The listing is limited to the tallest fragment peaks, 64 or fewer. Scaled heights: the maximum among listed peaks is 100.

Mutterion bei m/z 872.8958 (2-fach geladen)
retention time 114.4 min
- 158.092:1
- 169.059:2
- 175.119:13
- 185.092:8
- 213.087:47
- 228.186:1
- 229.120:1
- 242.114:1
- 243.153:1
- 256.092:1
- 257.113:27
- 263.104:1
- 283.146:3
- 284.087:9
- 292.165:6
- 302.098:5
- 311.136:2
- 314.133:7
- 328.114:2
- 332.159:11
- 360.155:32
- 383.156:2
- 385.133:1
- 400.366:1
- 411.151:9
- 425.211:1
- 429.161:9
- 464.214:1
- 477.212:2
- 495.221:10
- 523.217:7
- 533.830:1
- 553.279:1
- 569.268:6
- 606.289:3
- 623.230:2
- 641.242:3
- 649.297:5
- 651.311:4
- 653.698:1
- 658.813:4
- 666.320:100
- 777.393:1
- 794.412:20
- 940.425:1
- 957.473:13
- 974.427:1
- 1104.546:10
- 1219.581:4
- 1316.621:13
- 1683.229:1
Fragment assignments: 175.119 = y1; 425.211 = y3; 569.268 = y5; 666.320 = y6; 794.412 = y7; 957.473 = y8; 1104.546 = y9; 1219.581 = y10; 1316.621 = y11; 658.813 = y11++; 257.113 = b2; 314.133 = b3; 429.161 = b4; 641.242 = b6; 158.092 = y1-NH3; 495.221 = y4-NH3; 649.297 = y6-NH3; 777.393 = y7-NH3; 411.151 = b4-H2O; 623.230 = b6-H2O; 229.120 = a2; 185.092 = internal DP-CO; 213.087 = internal DP; 242.114 = internal PGS; 263.104 = internal DF; 283.146 = internal FY-CO; 284.087 = internal EGD-H2O; 292.165 = internal YK; 302.098 = internal EGD; 311.136 = internal FY; 328.114 = internal DPD; 360.155 = internal PDF; 385.133 = internal GDPD; 523.217 = internal PDFY; 651.311 = internal PDFYK
Suggested sequence: (+27.99)-VEGDPDFYKPGSSYR [0.85]
Molecular formula: C78H109N19O27; Backbone bonds with an ion: 11 of 14; Neutral mass: 1743.777 Da

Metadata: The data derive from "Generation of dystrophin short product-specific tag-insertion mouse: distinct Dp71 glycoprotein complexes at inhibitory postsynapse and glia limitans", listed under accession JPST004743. The material is from Mus musculus. Digestion protease: trypsin. Spectra were recorded on Q Exactive using HCD fragmentation.